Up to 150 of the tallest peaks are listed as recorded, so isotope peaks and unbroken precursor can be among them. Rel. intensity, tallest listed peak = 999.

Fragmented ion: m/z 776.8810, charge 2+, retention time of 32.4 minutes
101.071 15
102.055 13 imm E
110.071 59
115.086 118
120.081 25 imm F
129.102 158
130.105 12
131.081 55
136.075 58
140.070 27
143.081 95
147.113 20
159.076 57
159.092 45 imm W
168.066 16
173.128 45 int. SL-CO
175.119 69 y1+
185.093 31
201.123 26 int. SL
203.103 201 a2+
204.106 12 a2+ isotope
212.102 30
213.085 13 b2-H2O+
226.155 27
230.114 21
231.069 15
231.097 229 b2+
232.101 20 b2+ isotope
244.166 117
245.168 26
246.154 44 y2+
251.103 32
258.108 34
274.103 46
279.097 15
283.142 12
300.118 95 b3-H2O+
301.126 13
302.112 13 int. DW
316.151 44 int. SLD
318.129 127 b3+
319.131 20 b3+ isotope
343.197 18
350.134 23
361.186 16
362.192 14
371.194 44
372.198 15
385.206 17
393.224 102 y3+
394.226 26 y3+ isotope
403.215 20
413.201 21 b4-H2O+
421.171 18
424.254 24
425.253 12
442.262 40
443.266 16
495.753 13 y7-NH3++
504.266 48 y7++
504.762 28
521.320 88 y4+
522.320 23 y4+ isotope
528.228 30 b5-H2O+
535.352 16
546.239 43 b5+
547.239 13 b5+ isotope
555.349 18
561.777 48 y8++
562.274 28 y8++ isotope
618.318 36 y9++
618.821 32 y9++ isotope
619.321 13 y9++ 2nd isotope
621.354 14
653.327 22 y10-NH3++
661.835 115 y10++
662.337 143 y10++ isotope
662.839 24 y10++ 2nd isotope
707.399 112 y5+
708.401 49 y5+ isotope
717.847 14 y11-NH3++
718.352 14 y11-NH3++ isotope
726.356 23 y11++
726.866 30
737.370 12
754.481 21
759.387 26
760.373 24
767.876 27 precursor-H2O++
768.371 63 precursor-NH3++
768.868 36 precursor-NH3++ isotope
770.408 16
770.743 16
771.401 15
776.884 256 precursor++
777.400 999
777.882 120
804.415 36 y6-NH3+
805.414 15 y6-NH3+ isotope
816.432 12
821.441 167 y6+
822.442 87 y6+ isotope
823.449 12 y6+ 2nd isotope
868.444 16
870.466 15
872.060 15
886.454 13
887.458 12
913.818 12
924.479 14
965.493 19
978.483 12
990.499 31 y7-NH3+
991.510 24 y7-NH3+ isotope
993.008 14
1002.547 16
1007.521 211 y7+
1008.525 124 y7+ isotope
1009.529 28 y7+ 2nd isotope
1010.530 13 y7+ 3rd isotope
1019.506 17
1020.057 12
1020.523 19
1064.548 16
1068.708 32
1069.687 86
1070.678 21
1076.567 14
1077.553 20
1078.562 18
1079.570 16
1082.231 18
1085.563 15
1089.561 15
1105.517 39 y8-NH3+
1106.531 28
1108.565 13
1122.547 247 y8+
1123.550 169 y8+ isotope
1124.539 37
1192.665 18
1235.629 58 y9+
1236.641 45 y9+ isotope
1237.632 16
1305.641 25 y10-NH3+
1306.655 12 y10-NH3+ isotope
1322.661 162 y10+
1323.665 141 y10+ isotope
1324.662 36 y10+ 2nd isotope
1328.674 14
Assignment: TESLDWNWKFAR (very high, 99%)
Elemental formula: C72H101N19O20
Theoretical neutral mass: 1551.7470 Da
Precursor error: +0.3 ppm
Matched intensity: 55%
Protein: Glycoside hydrolase family 2 sugar binding (Amuc_0290, B2UMS6)
Location: 30-41
Protein's organism: Akkermansia muciniphila
Observed mass: 1551.747 Da
Residues whose order the peaks leave open: none

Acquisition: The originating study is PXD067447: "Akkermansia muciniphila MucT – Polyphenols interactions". Species sampled: Akkermansia muciniphila ATCC BAA-835. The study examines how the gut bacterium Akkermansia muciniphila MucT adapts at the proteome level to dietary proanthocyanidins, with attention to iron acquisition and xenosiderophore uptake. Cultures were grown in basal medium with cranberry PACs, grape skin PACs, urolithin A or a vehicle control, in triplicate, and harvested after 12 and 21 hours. Digestion enzyme: trypsin. Recorded with HCD fragmentation (instrument: Orbitrap Exploris 480).